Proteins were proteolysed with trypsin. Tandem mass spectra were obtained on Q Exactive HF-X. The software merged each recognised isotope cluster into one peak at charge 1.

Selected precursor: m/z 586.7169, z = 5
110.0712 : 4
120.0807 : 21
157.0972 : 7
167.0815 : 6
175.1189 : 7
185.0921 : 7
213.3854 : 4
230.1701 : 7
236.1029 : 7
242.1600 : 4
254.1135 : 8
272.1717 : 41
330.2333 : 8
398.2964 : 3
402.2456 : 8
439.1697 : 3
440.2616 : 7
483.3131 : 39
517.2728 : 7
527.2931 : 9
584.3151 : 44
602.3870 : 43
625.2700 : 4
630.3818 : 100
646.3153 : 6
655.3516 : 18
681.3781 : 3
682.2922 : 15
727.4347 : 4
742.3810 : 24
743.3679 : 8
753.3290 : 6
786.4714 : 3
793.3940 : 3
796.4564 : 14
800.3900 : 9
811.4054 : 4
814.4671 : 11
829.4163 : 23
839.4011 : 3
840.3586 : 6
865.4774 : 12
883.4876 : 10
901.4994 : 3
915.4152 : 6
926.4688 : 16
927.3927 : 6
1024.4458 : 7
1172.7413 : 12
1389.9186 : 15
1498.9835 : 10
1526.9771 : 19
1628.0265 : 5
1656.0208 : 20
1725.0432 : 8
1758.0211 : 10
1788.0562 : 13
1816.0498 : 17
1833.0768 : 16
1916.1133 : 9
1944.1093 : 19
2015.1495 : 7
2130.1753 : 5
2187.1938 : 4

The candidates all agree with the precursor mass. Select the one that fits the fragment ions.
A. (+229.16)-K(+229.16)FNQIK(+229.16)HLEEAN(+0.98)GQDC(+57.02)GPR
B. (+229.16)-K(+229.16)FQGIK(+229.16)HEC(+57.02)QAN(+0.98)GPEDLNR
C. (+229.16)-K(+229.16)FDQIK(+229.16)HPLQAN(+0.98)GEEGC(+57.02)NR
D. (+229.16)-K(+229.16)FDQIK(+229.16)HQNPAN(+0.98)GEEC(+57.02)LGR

B, sequence (+229.16)-K(+229.16)FQGIK(+229.16)HEC(+57.02)QAN(+0.98)GPEDLNR. Matched ions (b and y): 3 for A, 15 for B, 2 for C and 2 for D.

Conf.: confident, 99%
Interpreted peaks: {"y(1)": 175.1189, "y(3)": 402.2456, "y(4)": 517.2728, "y(5)": 646.3153, "y(6)": 743.3679, "y(7)": 800.3900, "y(8)": 915.4152, "b(6)": 1389.9186, "b(7)": 1526.9771, "b(8)": 1656.0208, "b(9)": 1816.0498, "b(10)": 1944.1093, "b(11)": 2015.1495, "b(12)": 2130.1753, "b(13)": 2187.1938, "a(7)": 1498.9835, "a(8)": 1628.0265, "a(9)": 1788.0562, "a(10)": 1916.1133, "imm. H": 110.0712, "imm. F": 120.0807, "cleaved tag": 230.1701}